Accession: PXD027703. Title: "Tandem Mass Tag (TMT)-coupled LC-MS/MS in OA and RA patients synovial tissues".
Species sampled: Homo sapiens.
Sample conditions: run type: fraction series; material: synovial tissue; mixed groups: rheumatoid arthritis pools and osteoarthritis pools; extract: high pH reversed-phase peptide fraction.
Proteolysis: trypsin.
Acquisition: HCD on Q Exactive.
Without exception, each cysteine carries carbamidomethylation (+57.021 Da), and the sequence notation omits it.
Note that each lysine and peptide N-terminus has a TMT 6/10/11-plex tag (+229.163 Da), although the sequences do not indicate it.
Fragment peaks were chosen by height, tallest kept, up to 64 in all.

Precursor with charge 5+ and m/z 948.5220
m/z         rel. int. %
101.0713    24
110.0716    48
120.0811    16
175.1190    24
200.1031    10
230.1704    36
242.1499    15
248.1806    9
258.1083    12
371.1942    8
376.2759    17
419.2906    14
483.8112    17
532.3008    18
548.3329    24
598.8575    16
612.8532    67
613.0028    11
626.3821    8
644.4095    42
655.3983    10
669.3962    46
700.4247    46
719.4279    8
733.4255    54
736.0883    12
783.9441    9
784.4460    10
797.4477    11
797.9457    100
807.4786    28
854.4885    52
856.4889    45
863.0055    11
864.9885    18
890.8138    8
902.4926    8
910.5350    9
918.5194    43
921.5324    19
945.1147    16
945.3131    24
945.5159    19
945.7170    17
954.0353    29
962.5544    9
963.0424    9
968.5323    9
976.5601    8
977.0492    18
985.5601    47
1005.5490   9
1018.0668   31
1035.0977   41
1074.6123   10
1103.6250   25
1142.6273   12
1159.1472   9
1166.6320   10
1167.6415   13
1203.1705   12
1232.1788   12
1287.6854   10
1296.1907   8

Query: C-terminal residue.
Arginine [R].

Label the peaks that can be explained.
y1 = 175.1190, y6 = 644.4095, y8 = 856.4889, y11++ = 700.4247, y13++ = 807.4786, y14++ = 864.9885, y15++ = 921.5324, y16++ = 985.5601, y17++ = 1035.0977, y18++ = 1103.6250, y18+++ = 736.0883, y20++ = 1232.1788, y24+++ = 968.5323, b3++ = 419.2906, b4++ = 483.8112, b5++ = 548.3329, b6++ = 612.8532, b7++ = 669.3962, b8++ = 733.4255, b9++ = 797.9457, b9+++ = 532.3008, b10++ = 854.4885, b11++ = 918.5194, b12++ = 954.0353, b13++ = 1018.0668, b14++ = 1074.6123, b18+++ = 890.8138, y16-H2O++ = 976.5601, y16-NH3++ = 977.0492, y19-NH3++ = 1159.1472, y21-NH3++ = 1287.6854, b12-NH3++ = 945.5159, parent-NH3^5 = 945.1147, int. QA = 200.1031, int. IQ = 242.1499, int. QE = 258.1083, int. EIQ = 371.1942, imm(Q) = 101.0713, imm(H) = 110.0716, intact tag = 230.1704, parent-NH3^5 iso1 = 945.3131

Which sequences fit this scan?
KLHEEEIQELQAQIQEQHVQIDVDVSKPDLTAALR, probability 99%

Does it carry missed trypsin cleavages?
Yes: after K1 (1 in all).

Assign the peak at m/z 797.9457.
The identity of the m/z 797.9457 peak is b9++: the first 9 residues (KLHEEEIQE), charge 2+.

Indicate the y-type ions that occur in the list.
y1, y6, y8, y11, y13, y14, y15, y16, y17, y18, y20 and y24.